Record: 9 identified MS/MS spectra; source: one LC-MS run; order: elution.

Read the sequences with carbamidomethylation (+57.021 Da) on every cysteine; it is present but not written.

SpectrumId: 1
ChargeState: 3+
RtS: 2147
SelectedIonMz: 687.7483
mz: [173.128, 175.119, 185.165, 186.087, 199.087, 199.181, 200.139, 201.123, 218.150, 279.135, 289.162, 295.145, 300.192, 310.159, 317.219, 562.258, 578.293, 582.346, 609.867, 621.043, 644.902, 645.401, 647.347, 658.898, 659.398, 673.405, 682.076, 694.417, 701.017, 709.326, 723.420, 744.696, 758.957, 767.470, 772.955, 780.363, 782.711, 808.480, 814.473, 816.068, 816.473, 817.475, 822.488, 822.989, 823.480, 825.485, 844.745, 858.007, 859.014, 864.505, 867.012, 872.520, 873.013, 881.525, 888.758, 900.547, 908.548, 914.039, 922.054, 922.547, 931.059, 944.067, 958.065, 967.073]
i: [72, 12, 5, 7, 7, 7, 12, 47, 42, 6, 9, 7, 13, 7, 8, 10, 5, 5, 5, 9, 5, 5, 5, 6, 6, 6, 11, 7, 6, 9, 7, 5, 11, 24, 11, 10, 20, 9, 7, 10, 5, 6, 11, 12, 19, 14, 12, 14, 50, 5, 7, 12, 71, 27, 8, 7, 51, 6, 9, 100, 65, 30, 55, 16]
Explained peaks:
m/z 218.150: y(2)+
m/z 317.219: y(3)+
m/z 767.470: y(15)++
m/z 881.525: y(17)++
m/z 931.059: y(18)++
m/z 621.043: y(18)+++
m/z 201.123: b(2)+
m/z 300.192: b(3)+
m/z 823.480: b(16)++
m/z 873.013: b(17)++
m/z 922.547: b(18)++
m/z 958.065: b(19)++
m/z 200.139: y(2)-H2O+
m/z 758.957: y(15)-NH3++
m/z 816.473: y(16)-NH3++
m/z 872.520: y(17)-H2O++
m/z 922.054: y(18)-H2O++
m/z 723.420: b(7)-H2O+
m/z 814.473: b(16)-H2O++
m/z 864.505: b(17)-NH3++
m/z 914.039: b(18)-NH3++
m/z 173.128: a(2)+
m/z 682.076: precursor-NH3+++
Suggested sequence: TVVIDGRGHLLGRLASVVAK (0.90)
Chemical formula: C91H161N29O25
Calculated monoisotopic mass: 2060.2218 Da
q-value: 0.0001
Precursor neutral mass: 2060.223 Da

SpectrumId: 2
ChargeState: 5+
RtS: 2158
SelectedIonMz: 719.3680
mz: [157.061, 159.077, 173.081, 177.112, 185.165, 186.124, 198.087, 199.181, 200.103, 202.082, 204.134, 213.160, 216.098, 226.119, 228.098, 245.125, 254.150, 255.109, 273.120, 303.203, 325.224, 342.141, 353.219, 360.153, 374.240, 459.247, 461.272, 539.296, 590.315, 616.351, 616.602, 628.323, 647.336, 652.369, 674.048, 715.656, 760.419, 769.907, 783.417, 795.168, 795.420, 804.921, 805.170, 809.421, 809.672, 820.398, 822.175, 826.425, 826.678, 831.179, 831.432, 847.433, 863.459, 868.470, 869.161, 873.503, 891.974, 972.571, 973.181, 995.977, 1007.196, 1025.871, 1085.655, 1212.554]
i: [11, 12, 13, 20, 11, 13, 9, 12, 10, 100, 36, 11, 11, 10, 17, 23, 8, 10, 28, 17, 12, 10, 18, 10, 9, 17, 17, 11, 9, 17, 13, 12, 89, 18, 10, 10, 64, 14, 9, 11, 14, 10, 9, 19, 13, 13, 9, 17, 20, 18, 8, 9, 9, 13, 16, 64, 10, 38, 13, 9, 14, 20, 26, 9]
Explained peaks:
m/z 204.134: y(2)+
m/z 303.203: y(3)+
m/z 374.240: y(4)+
m/z 461.272: y(5)+
m/z 590.315: y(6)+
m/z 647.336: y(7)+
m/z 760.419: y(8)+
m/z 873.503: y(9)+
m/z 972.571: y(10)+
m/z 1085.655: y(11)+
m/z 868.470: y(16)++
m/z 973.181: y(27)+++
m/z 1025.871: y(29)+++
m/z 202.082: b(3)+
m/z 273.120: b(4)+
m/z 360.153: b(5)+
m/z 186.124: y(2)-H2O+
m/z 255.109: b(4)-H2O+
m/z 342.141: b(5)-H2O+
m/z 245.125: a(4)+
m/z 159.077: AS internal
m/z 185.165: LV-CO internal
m/z 198.087: SQ-H2O internal
m/z 200.103: AQ internal
m/z 213.160: LV internal
m/z 216.098: SQ internal
Suggested sequence: SGGASGTGTAQRPNGTSQNKSCQFKLVLLGESAVGK (0.90)
Chemical formula: C149H250N48O53S
Calculated monoisotopic mass: 3591.8064 Da
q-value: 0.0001
Precursor neutral mass: 3591.804 Da

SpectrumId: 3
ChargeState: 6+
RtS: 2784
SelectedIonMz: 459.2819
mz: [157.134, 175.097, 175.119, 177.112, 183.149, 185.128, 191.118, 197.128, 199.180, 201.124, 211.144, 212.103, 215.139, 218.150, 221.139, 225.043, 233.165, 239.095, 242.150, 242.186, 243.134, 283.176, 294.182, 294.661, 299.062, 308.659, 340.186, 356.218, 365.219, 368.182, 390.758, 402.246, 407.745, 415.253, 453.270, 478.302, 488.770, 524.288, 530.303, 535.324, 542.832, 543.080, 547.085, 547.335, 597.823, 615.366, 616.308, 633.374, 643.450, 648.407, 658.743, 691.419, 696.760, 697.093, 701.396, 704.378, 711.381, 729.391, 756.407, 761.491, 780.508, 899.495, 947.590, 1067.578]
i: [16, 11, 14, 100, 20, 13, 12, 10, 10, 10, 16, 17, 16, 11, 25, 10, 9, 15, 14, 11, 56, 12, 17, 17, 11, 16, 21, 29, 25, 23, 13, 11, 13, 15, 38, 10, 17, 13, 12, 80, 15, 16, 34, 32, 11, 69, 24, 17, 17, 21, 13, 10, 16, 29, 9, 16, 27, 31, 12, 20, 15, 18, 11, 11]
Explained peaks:
m/z 218.150: y(2)+
m/z 643.450: y(6)+
m/z 780.508: y(7)+
m/z 390.758: y(7)++
m/z 658.743: y(17)+++
m/z 696.760: y(18)+++
m/z 243.134: b(2)+
m/z 356.218: b(3)+
m/z 453.270: b(4)+
m/z 201.124: y(2)-NH3+
m/z 215.139: a(2)+
m/z 697.093: y(18)+++ 13C
Suggested sequence: IEIPLPNEQARLEILKIHALKIAK (0.90)
Chemical formula: C127H220N34O33
Calculated monoisotopic mass: 2749.6582 Da
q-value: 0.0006
Precursor neutral mass: 2749.648 Da

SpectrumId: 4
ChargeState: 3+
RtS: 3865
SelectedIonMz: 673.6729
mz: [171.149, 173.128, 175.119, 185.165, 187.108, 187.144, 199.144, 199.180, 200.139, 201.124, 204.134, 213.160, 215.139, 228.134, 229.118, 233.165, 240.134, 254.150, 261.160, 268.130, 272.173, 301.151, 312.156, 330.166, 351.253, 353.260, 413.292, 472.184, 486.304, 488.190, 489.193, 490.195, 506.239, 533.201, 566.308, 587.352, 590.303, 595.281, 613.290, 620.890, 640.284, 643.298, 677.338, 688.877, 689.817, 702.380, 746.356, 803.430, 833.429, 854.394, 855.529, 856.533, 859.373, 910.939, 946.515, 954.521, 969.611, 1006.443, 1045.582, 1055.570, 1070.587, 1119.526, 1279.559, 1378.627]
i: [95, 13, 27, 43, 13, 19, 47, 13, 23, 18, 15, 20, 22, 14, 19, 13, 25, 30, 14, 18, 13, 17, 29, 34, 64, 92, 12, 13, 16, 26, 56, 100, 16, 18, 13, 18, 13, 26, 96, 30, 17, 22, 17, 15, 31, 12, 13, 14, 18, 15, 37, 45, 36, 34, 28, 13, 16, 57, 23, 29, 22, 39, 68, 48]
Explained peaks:
m/z 506.239: y(4)+
m/z 643.298: y(5)+
m/z 859.373: y(7)+
m/z 1006.443: y(8)+
m/z 1119.526: y(9)+
m/z 1279.559: y(10)+
m/z 640.284: y(10)++
m/z 1378.627: y(11)+
m/z 689.817: y(11)++
m/z 746.356: y(12)++
m/z 854.394: y(14)++
m/z 910.939: y(15)++
m/z 199.144: b(2)+
m/z 171.149: a(2)+
m/z 312.156: LDT-H2O internal
m/z 330.166: LDT internal
Suggested sequence: VVLDTIVCLFSEHCAQK (0.99)
Chemical formula: C88H143N23O27S2
Calculated monoisotopic mass: 2017.9965 Da
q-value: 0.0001
Precursor neutral mass: 2017.997 Da

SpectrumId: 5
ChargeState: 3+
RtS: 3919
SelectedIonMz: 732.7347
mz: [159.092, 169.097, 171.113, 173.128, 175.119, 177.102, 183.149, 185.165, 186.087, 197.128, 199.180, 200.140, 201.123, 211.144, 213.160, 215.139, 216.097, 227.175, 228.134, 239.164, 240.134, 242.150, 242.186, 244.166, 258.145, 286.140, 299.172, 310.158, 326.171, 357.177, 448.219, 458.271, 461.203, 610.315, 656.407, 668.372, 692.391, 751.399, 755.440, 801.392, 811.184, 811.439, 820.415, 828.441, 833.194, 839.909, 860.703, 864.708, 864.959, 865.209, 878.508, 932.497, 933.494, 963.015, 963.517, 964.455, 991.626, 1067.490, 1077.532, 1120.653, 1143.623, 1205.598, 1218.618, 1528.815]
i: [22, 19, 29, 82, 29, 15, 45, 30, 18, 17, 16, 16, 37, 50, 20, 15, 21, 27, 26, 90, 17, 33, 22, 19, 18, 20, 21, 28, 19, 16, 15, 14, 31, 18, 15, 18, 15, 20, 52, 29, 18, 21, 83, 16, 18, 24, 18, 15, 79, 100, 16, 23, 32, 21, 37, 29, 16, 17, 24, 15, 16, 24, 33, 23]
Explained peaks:
m/z 801.392: y(7)+
m/z 964.455: y(8)+
m/z 1077.532: y(9)+
m/z 1205.598: y(10)+
m/z 1528.815: y(13)+
m/z 242.150: b(2)+
m/z 299.172: b(3)+
m/z 668.372: b(6)+
m/z 878.508: b(8)+
Suggested sequence: LQGQLQPLIQIYGEMVTHK (0.90)
Chemical formula: C99H162N26O28S
Calculated monoisotopic mass: 2195.1773 Da
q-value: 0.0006
Precursor neutral mass: 2195.182 Da

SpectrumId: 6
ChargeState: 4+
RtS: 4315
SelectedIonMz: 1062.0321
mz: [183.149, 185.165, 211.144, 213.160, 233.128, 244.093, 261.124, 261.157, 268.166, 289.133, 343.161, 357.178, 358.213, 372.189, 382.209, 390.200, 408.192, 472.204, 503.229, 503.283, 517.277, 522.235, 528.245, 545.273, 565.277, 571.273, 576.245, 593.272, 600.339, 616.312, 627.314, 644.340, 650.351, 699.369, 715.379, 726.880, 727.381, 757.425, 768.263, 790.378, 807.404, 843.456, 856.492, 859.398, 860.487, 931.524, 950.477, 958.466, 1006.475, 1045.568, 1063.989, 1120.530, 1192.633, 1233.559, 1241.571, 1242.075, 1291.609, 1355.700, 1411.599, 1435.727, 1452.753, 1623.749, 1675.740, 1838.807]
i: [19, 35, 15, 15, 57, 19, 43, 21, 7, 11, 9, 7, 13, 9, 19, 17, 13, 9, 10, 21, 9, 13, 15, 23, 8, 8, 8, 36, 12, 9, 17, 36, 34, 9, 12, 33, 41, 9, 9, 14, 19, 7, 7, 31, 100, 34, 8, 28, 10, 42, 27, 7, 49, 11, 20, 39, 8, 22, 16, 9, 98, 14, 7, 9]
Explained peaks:
m/z 261.157: y(2)+
m/z 390.200: y(3)+
m/z 503.283: y(4)+
m/z 650.351: y(5)+
m/z 860.487: y(7)+
m/z 931.524: y(8)+
m/z 1045.568: y(9)+
m/z 1192.633: y(10)+
m/z 1355.700: y(11)+
m/z 1452.753: y(12)+
m/z 726.880: y(12)++
m/z 213.160: b(2)+
m/z 757.425: b(7)+
m/z 856.492: b(8)+
m/z 1623.749: b(14)+
m/z 372.189: y(3)-H2O+
m/z 843.456: y(7)-NH3+
m/z 1435.727: y(12)-NH3+
m/z 185.165: a(2)+
m/z 183.149: IP-CO internal
m/z 211.144: IP internal
m/z 233.128: PY-CO internal
m/z 244.093: QD internal
m/z 261.124: PY internal
m/z 268.166: PLG internal
m/z 289.133: CK internal
m/z 343.161: NDL internal
m/z 357.178: DIQ internal
m/z 358.213: PIF internal
m/z 382.209: PLGN internal
m/z 408.192: PYF internal
m/z 472.204: DIQD internal
m/z 503.229: CKVD internal
m/z 522.235: PYFN internal
m/z 545.273: PLGNY internal
m/z 593.272: PYFNA internal
m/z 600.339: PIFLE internal
m/z 644.340: PLGNYV internal
m/z 727.381: y(12)++ 13C
Suggested sequence: VIPLGNYVYSCQNDLVCKVDIQDVPYFNAPIFLENK (0.90)
Chemical formula: C194H294N46O57S2
Calculated monoisotopic mass: 4244.0962 Da
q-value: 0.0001
Precursor neutral mass: 4244.099 Da

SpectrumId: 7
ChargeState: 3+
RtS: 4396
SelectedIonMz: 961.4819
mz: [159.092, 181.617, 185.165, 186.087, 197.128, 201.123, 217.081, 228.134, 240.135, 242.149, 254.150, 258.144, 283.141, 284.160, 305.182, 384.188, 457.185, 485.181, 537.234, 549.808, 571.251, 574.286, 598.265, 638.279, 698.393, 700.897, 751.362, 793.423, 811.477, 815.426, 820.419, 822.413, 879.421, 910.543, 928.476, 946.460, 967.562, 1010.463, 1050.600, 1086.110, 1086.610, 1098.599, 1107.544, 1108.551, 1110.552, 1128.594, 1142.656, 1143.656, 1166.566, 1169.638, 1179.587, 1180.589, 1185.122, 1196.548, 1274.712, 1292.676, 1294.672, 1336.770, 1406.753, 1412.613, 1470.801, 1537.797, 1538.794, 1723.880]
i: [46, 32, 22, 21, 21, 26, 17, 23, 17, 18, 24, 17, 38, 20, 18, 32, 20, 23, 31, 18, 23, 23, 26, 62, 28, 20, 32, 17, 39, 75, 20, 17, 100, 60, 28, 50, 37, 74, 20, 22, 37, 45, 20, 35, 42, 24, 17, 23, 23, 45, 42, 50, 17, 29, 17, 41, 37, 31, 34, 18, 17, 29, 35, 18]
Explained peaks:
m/z 537.234: y(4)+
m/z 638.279: y(5)+
m/z 751.362: y(6)+
m/z 879.421: y(8)+
m/z 1010.463: y(9)+
m/z 1196.548: y(10)+
m/z 1412.613: y(12)+
m/z 698.393: b(6)+
m/z 811.477: b(7)+
m/z 910.543: b(8)+
m/z 967.562: b(9)+
m/z 1098.599: b(10)+
m/z 549.808: b(10)++
m/z 1169.638: b(11)+
m/z 1470.801: b(14)+
m/z 793.423: b(15)++
m/z 258.144: y(2)-H2O+
m/z 574.286: y(5)-CH4SO+
m/z 815.426: y(8)-CH4SO+
m/z 946.460: y(9)-CH4SO+
m/z 928.476: b(17)-NH3++
m/z 185.165: a(2)+
m/z 242.149: GAI internal
m/z 159.092: imm W
Suggested sequence: VLNRSQIVGMASTLDTWMGAITNM(+15.99)EK (0.99)
Chemical formula: C122H204N34O40S3
Calculated monoisotopic mass: 2881.4136 Da
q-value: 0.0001
Precursor neutral mass: 2881.424 Da
Likely also present: TPGQMLIAGMVTWDLTGK/2 at m/z 959.99, with y(3)+ 305.182, b(4)+ 384.188, y(7)+ 820.419, y(10)+ 1107.544

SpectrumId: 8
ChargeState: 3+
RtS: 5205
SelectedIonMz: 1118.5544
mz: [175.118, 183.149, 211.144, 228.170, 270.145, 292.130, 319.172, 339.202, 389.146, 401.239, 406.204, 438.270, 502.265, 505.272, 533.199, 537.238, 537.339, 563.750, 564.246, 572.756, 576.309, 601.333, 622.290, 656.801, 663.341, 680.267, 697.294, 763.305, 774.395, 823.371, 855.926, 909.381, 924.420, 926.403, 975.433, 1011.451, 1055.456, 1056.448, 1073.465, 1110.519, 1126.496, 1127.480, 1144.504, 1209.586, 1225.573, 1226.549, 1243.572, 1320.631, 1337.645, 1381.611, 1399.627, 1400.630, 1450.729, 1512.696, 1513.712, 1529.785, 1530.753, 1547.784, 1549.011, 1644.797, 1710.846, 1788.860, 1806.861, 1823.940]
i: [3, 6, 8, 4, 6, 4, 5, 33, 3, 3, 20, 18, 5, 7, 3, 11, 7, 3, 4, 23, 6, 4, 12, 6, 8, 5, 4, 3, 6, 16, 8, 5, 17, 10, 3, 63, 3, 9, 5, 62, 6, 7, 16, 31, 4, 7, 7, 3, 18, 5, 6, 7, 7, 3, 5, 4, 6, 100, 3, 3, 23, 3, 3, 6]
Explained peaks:
m/z 175.118: y(1)+
m/z 319.172: y(3)+
m/z 406.204: y(4)+
m/z 505.272: y(5)+
m/z 576.309: y(6)+
m/z 663.341: y(7)+
m/z 823.371: y(8)+
m/z 924.420: y(9)+
m/z 1011.451: y(10)+
m/z 1110.519: y(11)+
m/z 1209.586: y(12)+
m/z 1337.645: y(13)+
m/z 1450.729: y(14)+
m/z 1547.784: y(15)+
m/z 774.395: y(15)++
m/z 1710.846: y(16)+
m/z 855.926: y(16)++
m/z 1823.940: y(17)+
m/z 292.130: b(2)+
m/z 697.294: b(6)+
m/z 926.403: b(8)+
m/z 1073.465: b(9)+
m/z 1144.504: b(10)+
m/z 1243.572: b(11)+
m/z 1806.861: b(16)+
m/z 1320.631: y(13)-NH3+
m/z 1529.785: y(15)-H2O+
m/z 389.146: b(3)-NH3+
m/z 533.199: b(5)-NH3+
m/z 680.267: b(6)-NH3+
m/z 1055.456: b(9)-H2O+
m/z 1056.448: b(9)-NH3+
m/z 1126.496: b(10)-H2O+
m/z 1127.480: b(10)-NH3+
m/z 1225.573: b(11)-H2O+
m/z 1226.549: b(11)-NH3+
m/z 1399.627: b(13)-H2O+
m/z 1788.860: b(16)-H2O+
m/z 183.149: PL-CO internal
m/z 211.144: PL internal
m/z 339.202: PLQ internal
m/z 401.239: SSLL internal
m/z 438.270: PLQV internal
m/z 502.265: YPLQ internal
m/z 537.339: PLQVV internal
m/z 1400.630: b(13)-H2O+ 13C
Suggested sequence: QYNSGFTQFAVSSLLYPLQVVSTCSAVSGSR (0.99)
Chemical formula: C148H229N39O48S
Calculated monoisotopic mass: 3352.6398 Da
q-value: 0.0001
Precursor neutral mass: 3352.641 Da

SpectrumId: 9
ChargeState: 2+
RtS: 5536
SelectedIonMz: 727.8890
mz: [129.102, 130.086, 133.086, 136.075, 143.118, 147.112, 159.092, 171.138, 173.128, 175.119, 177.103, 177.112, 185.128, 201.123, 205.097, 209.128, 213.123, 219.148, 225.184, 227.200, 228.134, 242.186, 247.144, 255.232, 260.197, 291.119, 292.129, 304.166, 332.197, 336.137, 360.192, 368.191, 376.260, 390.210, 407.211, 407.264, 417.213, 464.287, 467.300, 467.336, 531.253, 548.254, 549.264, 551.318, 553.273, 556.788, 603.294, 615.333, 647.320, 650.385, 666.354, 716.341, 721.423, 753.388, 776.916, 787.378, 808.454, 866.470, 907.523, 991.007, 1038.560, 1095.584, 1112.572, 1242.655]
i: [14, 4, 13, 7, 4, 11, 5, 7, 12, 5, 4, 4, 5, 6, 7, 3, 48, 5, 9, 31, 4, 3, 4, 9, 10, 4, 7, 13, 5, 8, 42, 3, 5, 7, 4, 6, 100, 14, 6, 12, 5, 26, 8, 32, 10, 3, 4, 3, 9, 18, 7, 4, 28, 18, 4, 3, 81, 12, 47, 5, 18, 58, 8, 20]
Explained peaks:
m/z 147.112: y(1)+
m/z 260.197: y(2)+
m/z 407.264: y(3)+
m/z 464.287: y(4)+
m/z 551.318: y(5)+
m/z 650.385: y(6)+
m/z 721.423: y(7)+
m/z 808.454: y(8)+
m/z 907.523: y(9)+
m/z 1038.560: y(10)+
m/z 1095.584: y(11)+
m/z 1242.655: y(12)+
m/z 213.123: b(2)+
m/z 360.192: b(3)+
m/z 417.213: b(4)+
m/z 548.254: b(5)+
m/z 647.320: b(6)+
m/z 129.102: y(1)-H2O+
m/z 130.086: y(1)-NH3+
m/z 242.186: y(2)-H2O+
m/z 716.341: b(7)-H2O+
m/z 787.378: b(8)-H2O+
m/z 185.128: a(2)+
m/z 332.197: a(3)+
m/z 177.103: FG-CO internal
m/z 205.097: FG internal
m/z 219.148: VF-CO internal
m/z 247.144: VF internal
m/z 292.129: SGF internal
m/z 304.166: VFG internal
m/z 336.137: FGM internal
Suggested sequence: (+42.01)-AVFGMVSAVSGFIK (0.99)
Chemical formula: C68H107N15O18S
Calculated monoisotopic mass: 1453.7639 Da
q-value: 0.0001
Precursor neutral mass: 1453.763 Da

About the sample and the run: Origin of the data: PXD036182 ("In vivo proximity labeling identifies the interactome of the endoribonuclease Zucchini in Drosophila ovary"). This sample is of Drosophila melanogaster origin. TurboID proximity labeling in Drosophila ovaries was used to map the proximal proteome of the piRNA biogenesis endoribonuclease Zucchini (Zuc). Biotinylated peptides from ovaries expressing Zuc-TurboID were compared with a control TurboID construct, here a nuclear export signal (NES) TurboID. Experimental condition: material: ovary; genotype: transgenic Zucchini-TurboID; treatment: bait: Zucchini-TurboID; extract: streptavidin-enriched biotinylated peptides. Cleavage enzyme: trypsin. The instrument in this experiment was Orbitrap Eclipse; ions were fragmented by HCD.